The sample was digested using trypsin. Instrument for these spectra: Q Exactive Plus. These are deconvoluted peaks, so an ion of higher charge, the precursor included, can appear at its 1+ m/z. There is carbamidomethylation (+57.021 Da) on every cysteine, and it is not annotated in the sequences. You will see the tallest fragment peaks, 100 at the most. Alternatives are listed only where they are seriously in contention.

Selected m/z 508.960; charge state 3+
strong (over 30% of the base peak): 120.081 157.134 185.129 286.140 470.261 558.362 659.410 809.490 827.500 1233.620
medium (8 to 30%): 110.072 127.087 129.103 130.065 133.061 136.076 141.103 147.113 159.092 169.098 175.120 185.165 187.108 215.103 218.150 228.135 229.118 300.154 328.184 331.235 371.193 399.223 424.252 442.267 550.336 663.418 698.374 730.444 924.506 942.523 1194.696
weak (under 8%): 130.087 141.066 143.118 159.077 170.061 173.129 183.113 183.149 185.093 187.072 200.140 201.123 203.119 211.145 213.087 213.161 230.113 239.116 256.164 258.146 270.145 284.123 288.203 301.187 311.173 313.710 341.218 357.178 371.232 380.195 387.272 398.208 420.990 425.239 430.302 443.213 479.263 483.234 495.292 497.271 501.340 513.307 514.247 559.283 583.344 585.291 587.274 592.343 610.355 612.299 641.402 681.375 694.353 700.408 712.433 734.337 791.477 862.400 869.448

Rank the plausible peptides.
ALADVIDPATGAVLAK
Confidence in the match: 99%

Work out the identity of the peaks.
y_1-H2O 129.103, y_1-NH3 130.087, internal-TG-H2O 141.066, internal-PA-CO 141.103, y_1 147.113, a_2 157.134, internal-TG 159.077, internal-PA 169.098, internal-DP-CO 185.093, b_2 185.129, internal-VI-CO 185.165, internal-AD 187.072, internal-DV-CO 187.108, y_2-H2O 200.140, y_2-NH3 201.123, internal-DP 213.087, internal-VI 213.161, internal-DV 215.103, y_2 218.150, internal-GAV 228.135, internal-ID 229.118, internal-ATG 230.113, b_3 256.164, internal-PAT 270.145, internal-DPA 284.123, internal-ADV 286.140, internal-LAD 300.154, y_3 331.235, internal-GAVL 341.218, b_4 371.193, internal-LADV 399.223, internal-VIDP 425.239, y_4 430.302, a_5 442.267, internal-DVID 443.213, b_5 470.261, internal-PATGAV 497.271, y_5 501.340, y_6 558.362, b_6 583.344, y_7-H2O 641.402, y_7 659.410, b_7 698.374, y_8-H2O 712.433, y_8 730.444, y_9-H2O 809.490, y_9 827.500, y_10 942.523